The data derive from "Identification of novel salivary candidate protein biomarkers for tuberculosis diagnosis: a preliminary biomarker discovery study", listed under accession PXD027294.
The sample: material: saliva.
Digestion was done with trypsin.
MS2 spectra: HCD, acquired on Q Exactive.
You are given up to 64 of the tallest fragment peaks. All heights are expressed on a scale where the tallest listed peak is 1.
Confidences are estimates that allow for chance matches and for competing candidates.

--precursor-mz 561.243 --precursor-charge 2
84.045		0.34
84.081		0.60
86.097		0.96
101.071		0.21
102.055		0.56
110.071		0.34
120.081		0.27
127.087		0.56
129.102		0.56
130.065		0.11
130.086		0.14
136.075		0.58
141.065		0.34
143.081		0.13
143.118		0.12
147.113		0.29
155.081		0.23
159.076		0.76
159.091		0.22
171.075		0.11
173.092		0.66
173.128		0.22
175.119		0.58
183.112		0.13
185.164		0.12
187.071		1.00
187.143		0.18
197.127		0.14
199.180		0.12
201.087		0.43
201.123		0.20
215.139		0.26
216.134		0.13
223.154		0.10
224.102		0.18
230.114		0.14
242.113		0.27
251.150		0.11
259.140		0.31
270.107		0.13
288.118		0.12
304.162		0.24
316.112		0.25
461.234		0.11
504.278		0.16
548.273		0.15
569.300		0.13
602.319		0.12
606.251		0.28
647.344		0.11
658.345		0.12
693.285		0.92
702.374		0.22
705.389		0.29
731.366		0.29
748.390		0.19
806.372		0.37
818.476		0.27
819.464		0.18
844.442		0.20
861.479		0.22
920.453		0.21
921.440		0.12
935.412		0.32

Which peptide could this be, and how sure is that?
EGELEEMER [probable]

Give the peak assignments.
84.045 is Imm-E-18 | 86.097 is Imm-L/I | 102.055 is a1 | 159.076 is a2 | 175.119 is y1 | 187.071 is b2 | 288.118 is a3 | 304.162 is y2 | 316.112 is b3 | 693.285 is y5 | 806.372 is y6 | 935.412 is y7

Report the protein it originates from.
Myosin-10 (MYH10, P35580), residues 872 to 880.